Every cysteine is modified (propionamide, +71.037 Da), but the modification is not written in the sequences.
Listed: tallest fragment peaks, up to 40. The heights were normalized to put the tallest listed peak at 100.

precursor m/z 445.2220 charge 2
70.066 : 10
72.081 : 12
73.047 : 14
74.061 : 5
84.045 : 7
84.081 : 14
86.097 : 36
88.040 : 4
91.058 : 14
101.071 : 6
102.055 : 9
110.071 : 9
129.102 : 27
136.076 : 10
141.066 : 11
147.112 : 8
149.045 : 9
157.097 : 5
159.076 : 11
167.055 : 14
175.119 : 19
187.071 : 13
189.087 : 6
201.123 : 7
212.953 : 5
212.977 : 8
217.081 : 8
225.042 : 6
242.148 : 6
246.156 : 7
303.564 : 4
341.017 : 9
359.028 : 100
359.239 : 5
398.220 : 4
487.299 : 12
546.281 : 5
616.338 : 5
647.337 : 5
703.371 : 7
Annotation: y1 (175.119) | y2 (246.156) | y3 (359.239) | y4 (487.299) | y5 (616.338) | y6 (703.371) | b2 (187.071) | a2 (159.076) | imm E-H2O (84.045) | imm L/I (86.097) | imm D (88.040) | imm Q (101.071) | imm E (102.055)
Best match: ADSEQLAR
Posterior probability: 99%
Modified residues: none
Precursor error: -0.7 ppm
Cleavages seen: 6 of 7
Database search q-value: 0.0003
From protein: Rho-associated protein kinase 2 (ROCK2, Q28021)
Species: Bos taurus
Precursor neutral mass: 888.429 Da
Order not fixed by the main ion series: A1-D2

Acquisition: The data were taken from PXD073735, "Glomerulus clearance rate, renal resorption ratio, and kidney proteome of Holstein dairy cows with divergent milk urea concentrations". Origin (species): Bos taurus. Sample conditions: strain: German Holstein; material: kidney cortex and medulla; medium: total mixed ration, 15% crude protein. The proteins were cleaved with trypsin. The measurements were made on Q Exactive HF.